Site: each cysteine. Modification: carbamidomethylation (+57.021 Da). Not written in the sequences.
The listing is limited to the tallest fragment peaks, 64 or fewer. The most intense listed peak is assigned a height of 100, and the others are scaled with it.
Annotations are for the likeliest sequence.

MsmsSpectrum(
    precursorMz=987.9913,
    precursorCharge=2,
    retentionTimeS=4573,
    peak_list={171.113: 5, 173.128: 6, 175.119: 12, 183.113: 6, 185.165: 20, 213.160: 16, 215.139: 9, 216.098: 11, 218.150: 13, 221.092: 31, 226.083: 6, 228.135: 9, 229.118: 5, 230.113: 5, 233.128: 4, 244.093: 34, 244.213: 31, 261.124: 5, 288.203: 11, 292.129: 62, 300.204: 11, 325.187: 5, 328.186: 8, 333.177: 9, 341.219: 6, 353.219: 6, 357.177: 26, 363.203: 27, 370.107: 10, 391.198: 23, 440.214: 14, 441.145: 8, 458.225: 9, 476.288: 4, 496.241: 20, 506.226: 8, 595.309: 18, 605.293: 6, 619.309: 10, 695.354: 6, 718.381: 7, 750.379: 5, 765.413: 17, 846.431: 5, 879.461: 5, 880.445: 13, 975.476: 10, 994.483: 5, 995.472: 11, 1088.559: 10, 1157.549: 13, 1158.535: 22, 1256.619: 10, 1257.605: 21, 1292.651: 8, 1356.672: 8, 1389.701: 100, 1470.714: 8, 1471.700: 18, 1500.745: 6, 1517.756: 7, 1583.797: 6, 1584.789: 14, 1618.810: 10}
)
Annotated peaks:
175.119  y1 +R
846.431  y7
975.476  y8 +E
1088.559  y9 +I
1292.651  y11 +GF
1389.701  y12 +P
695.354  y12 2+
1517.756  y13 +Q
1618.810  y14 +T
244.093  b2 +NE
357.177  b3 +L
458.225  b4 +T
1500.745  y13-NH3
750.379  y13-H2O 2+
226.083  b2-H2O
440.214  b4-H2O
216.098  a2
Top candidate: NELTQPGFIEEINSIDR
Assignment confidence: almost certain
Alternative assignments: none close
PTMs: none | Precursor error: -0.7 ppm | Explained intensity: 32% | Bonds covered: 9 of 16 | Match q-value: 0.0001 | Organism: Entamoeba histolytica | Precursor neutral mass: 1973.968 Da
Probably mixed in: YGAVIDVVYDNGIVYDAK/2 at m/z 987.50, with y2 218.150, b2 221.092, b3 292.129, y3 333.177, b4 391.198, y4 496.241, y5 595.309, b6 619.309, b7 718.381, y7 765.413, y8 879.461, y9 994.483, y10 1157.549, y11 1256.619, y13 1470.714, y14 1583.797

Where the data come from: The sample material stems from Entamoeba histolytica HM-1:IMSS. Sample details: strain: HM-1:IMSS; material: trophozoites; genotype: empty vector (pEhEx-HA mock); treatment: DSP crosslinking; medium: BIS medium; extract: anti-HA co-immunoprecipitation eluate. Protein cleavage by trypsin. Measured on Orbitrap Fusion Lumos.